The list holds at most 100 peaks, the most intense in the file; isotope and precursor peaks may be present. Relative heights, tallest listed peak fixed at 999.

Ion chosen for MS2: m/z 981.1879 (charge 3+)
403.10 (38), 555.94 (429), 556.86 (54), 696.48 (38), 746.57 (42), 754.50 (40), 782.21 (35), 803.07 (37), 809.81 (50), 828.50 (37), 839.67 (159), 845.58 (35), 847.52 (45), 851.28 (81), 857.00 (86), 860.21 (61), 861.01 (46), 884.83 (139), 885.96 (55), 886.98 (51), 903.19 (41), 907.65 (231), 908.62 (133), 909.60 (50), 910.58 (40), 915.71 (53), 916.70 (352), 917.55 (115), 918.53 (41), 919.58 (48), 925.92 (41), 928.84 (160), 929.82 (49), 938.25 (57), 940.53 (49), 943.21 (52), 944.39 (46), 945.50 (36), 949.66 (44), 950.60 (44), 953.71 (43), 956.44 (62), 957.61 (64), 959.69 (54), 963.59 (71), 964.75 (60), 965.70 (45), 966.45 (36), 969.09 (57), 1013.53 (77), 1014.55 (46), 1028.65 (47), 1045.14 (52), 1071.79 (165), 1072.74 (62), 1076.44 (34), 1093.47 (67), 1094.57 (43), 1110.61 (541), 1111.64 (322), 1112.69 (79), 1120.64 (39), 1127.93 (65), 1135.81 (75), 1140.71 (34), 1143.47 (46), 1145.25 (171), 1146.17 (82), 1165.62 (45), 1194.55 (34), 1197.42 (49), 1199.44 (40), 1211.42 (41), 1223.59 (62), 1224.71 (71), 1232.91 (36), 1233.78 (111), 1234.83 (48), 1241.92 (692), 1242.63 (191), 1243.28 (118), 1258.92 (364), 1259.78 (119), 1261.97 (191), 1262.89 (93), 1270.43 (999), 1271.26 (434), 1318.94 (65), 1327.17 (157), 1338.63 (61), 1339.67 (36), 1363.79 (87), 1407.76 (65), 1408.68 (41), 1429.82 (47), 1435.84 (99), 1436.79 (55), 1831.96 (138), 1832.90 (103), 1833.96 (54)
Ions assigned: y8 (845.58), y11 (1110.61), y11²⁺ (555.94), y12 (1223.59), y13 (1338.63), y20²⁺ (1071.79), y21²⁺ (1135.81), y23²⁺ (1241.92), y24²⁺ (1270.43), y25²⁺ (1327.17), y25³⁺ (884.83), y26³⁺ (928.84), b4 (403.10), b17 (1831.96), b17-H2O²⁺ (907.65), b17²⁺ or y9 (916.70), y11 iso1 (1111.64), y13 iso1 (1339.67)
Call: GTMLGPDQPVILHMLDIPPAVESLNGVK
Probability correct: 99%
Chemical formula: C131H217N33O39S2
Precursor mass error: -1.2 ppm
Share of listed intensity explained: 44%
Cleavages seen: 10 of 27
Measured neutral mass: 2940.542 Da

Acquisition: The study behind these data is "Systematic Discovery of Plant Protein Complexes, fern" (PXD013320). The biological source of the sample is Ceratopteris richardii. Sample conditions: run type: fraction series; material: frond extract; extract: native extract, size exclusion chromatography. Proteolytic enzyme: trypsin. Mass spectrometer used: Orbitrap Fusion. Fragment m/z values are accurate only to about 0.5.